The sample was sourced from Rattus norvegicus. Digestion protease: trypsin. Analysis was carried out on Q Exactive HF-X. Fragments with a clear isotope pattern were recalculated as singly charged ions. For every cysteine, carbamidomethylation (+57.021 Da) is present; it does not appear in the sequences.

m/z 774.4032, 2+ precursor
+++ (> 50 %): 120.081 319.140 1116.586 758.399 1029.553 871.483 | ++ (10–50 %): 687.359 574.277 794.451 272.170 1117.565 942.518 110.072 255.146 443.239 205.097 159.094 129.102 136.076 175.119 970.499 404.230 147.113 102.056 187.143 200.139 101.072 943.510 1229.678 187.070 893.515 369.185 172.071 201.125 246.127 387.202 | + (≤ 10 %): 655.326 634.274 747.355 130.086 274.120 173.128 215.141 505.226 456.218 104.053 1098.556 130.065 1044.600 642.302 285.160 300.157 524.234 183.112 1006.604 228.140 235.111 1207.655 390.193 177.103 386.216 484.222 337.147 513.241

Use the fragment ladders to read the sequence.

Precursor m/z 774.4032, charge 2+, neutral mass 1546.792 Da.

Here is the y series, read from the C-terminus and starting from water plus a proton (19.018):
y1 175.119: +156.101 = R
y2 272.170: +97.051 = P
y3 386.216: +114.046 = N
y4 443.239: +57.023 = G
y5 574.277: +131.038 = M
y6 687.359: +113.082 = L/I
y7 758.399: +71.040 = A
y8 871.483: +113.084 = L/I
y9 942.518: +71.035 = A
y10 1029.553: +87.035 = S
y11 1116.586: +87.033 = S
y12 1229.678: +113.092 = L/I
Delta mass, final y ion to intact peptide (MH+): 318.12 = an unread stretch

Start at 1.007 (a proton) and follow the b series from the N-terminus:
b2 205.097: +204.090 = possibly F + G (order not shown)
b3 319.140: +114.043 = N

These steps get as far as (204.090 Da)NLSSALALMGNPR, leaving the gaps open. Leu and Ile weigh the same, so both are written L.

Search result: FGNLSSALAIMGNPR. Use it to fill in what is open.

204.090 Da is FG, whose residues add up to 204.090.
Total: 1546.793 Da calculated, 1546.792 Da from the precursor.

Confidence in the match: confident
Fragment assignments: immonium F 120.081, b3 319.140, y11 1116.586, y7 758.399, y10 1029.553, y8 871.483, y6 687.359, y5 574.277, y2 272.170, y9 942.518, y2-NH3 255.146, y4 443.239, b2 205.097, y1 175.119, y12 1229.678, y3-NH3 369.185, int GN 172.071, int LS 201.125, int LS-CO 173.128, immonium M 104.053, int LS-H2O 183.112, a2 177.103, y3 386.216